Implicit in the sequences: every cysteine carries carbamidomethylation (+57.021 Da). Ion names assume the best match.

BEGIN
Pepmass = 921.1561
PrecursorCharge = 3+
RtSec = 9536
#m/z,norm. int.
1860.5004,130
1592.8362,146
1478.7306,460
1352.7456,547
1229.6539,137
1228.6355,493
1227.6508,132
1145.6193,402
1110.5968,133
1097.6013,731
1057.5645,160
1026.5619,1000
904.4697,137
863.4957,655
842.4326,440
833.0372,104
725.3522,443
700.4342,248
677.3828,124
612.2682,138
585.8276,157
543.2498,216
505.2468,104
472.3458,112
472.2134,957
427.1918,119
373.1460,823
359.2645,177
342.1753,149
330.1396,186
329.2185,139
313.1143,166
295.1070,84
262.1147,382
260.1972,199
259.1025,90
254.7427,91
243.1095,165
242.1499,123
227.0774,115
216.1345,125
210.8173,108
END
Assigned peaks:
260.1972	y2 +LK
359.2645	y3 +V
472.3458	y4 +L
700.4342	y6 +NN
863.4957	y7 +Y
1026.5619	y8 +Y
1097.6013	y9 +A
1228.6355	y10 +M
1478.7306	y12 +SY
1145.6193	y20 2+
373.1460	b3 +(carb)-SNQ
472.2134	b4 +V
543.2498	b5 +A
842.4326	b8 +SLV
585.8276	b11 2+ +ISK
227.0774	b2-H2O
612.2682	b6-H2O
725.3522	b7-H2O
1352.7456	b13-H2O
216.1345	int SK
243.1095	int NQ
329.2185	int ISK
342.1753	int NQV
Call: (carb)-SNQVASLVISKLSYMAYYNNLVLK
Reliability: 90%
Not ruled out: none close
Chemical formula: C125H201N31O37S
Calculated monoisotopic mass: 2760.4520 Da
Cleavages seen: 14 of 23
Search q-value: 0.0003
Observed mass: 2760.446 Da
Residues whose order the peaks leave open: S1-Q3, S6-V8, I9-K11, S13-Y14, L23-K24

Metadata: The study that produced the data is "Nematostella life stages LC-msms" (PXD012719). Organism of origin: Nematostella vectensis. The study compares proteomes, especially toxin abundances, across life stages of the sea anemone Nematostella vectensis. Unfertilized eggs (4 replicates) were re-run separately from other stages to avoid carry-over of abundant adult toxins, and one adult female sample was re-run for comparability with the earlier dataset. The protein sample was treated with trypsin for digestion. The instrument was Q Exactive, and the fragmentation method was HCD.